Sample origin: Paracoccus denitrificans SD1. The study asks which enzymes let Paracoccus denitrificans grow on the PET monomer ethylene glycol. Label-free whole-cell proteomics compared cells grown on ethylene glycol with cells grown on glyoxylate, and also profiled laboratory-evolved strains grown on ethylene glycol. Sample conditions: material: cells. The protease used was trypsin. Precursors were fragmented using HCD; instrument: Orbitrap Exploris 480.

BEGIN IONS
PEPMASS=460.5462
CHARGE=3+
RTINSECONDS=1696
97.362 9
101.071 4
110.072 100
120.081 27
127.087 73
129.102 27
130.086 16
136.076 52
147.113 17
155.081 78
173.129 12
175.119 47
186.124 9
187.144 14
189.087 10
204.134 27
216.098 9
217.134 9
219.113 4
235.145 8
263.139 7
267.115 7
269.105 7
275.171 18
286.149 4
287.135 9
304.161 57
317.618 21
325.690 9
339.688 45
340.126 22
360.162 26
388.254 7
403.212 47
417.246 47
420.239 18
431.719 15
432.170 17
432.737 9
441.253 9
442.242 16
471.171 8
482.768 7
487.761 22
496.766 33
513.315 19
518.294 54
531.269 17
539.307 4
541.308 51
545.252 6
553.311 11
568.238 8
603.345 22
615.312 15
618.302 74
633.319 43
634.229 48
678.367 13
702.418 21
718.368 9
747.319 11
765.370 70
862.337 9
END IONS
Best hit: YMHSDIDTIER 0.99
Modified residues: none
Monoisotopic mass: 1378.6187 Da
Precursor error: -1.4 ppm
Bond coverage: 7 of 10
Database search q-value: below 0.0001
Source protein: UvrABC system protein B (uvrB, A1B1L9)
Organism: Paracoccus denitrificans
Precursor neutral mass: 1378.617 Da
Order not shown by the fragments: Y1-H3, S4-D5
Assignments:
175.12  y1
304.16  y2
417.25  y3
518.29  y4
633.32  y5
432.17  b3
634.23  b5
317.62  b5²⁺
747.32  b6
862.34  b7
286.15  y2-H2O
287.14  y2-NH3
615.31  y5-H2O
267.12  a2
340.13  HSD internal
110.07  H immonium
136.08  Y immonium
Probable co-eluting peptide: RDGLVHVSQIAGK (3+), giving y1 147.11, y2 204.13, y3 275.17, y4 388.25, b4 442.24, b5 541.31, y6 603.35, b6 678.37, y7 702.42